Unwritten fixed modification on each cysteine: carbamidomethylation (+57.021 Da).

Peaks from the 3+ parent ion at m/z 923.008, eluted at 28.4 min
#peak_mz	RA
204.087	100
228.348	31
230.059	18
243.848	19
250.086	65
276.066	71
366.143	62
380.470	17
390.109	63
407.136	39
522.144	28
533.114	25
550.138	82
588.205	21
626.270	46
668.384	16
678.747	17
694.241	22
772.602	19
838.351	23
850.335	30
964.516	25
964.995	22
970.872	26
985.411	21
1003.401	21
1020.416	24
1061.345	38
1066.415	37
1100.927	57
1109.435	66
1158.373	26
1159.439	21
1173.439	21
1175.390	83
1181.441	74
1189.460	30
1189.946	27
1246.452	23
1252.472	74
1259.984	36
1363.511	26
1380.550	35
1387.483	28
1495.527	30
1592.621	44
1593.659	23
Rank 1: CDNCPYNHNPDQADTDKNGEGDAC, 0.99
Share of listed intensity explained: 64%
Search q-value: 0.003
Observed mass: 2766.002 Da
Peptide ends: one end was not made by the enzyme
Order taken from the database: C1-D2, P5-H8, P10-D11, T15-D16, K17-E20, G21-D22, A23-C24
Peak annotations: y2 250.09, b2 276.07, b3 390.11, a4 522.14, b4-NH3 533.11, b4 550.14, b9++ 588.21, internal-PYNHN 626.27, b11++ 694.24, y8 850.34, y18-NH3++ 970.87, b8 1061.35, y10 1066.42, y20-NH3++ 1100.93, y20++ 1109.44, b9-NH3 1158.37, b20++ 1173.44, b9 1175.39, y11 1181.44, y21++ 1189.46, y12 1252.47, y13-NH3 1363.51, y13 1380.55, b11 1387.48, y15 1592.62

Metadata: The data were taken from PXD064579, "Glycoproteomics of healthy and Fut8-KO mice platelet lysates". organism=Mus musculus. Sample conditions: material: platelet lysate; extract: HILIC glycopeptide enrichment of tryptic peptides. Protein digestion was performed with trypsin. These are HCD spectra acquired on Orbitrap Exploris 480.